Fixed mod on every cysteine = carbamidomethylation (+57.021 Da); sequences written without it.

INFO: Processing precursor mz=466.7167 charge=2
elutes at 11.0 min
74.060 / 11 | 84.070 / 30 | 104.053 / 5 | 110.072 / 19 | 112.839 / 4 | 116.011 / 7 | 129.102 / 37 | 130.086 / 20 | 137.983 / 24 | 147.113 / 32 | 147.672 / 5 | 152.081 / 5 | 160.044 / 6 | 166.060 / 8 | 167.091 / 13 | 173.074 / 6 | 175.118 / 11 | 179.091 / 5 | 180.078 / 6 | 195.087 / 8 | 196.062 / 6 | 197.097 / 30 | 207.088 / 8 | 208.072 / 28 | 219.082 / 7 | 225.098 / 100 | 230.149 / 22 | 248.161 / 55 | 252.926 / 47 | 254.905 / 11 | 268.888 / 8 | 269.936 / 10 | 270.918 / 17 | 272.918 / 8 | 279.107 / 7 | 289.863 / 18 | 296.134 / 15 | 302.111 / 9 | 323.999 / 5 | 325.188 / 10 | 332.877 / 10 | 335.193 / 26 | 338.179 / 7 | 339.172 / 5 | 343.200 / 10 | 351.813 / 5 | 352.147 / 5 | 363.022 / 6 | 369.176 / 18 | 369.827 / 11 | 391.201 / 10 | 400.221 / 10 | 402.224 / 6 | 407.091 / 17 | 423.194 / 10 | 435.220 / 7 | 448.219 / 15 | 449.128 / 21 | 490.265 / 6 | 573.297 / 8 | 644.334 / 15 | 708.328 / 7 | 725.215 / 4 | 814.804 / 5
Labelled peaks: 225.098 -> b2, 248.161 -> y2, 129.102 -> y1-H2O, 147.113 -> y1, 230.149 -> y2-H2O, 130.086 -> y1-NH3, 110.072 -> Imm-H, 644.334 -> y6-CH4SO, 296.134 -> b3, 74.060 -> Imm-T, 423.194 -> y7 2+, 391.201 -> y7-CH4SO 2+, 573.297 -> y5-CH4SO, 207.088 -> b2-H2O, 708.328 -> y6, 279.107 -> b5 2+, 490.265 -> y4, 104.053 -> Imm-M
Possible sequences: {"SHAM(ox)NQTK": 0.99}
Mods: oxidation on M4
Molecular formula: C36H61N13O14S
Monoisotopic mass: 931.4182 Da
Matched intensity: 42%
Protein's organism: Streptococcus pneumoniae
Neutral mass: 931.419 Da

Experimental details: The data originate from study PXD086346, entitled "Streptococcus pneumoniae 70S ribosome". The sample analysed here came from Streptococcus pneumoniae TIGR4. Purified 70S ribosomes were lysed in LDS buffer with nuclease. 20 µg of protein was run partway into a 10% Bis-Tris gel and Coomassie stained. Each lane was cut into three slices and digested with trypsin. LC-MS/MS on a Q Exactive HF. Recorded for this sample: strain: TIGR4; material: purified 70S ribosome; extract: in-gel trypsin digest, three gel slices. The sample was digested using trypsin. The instrument was Q Exactive HF.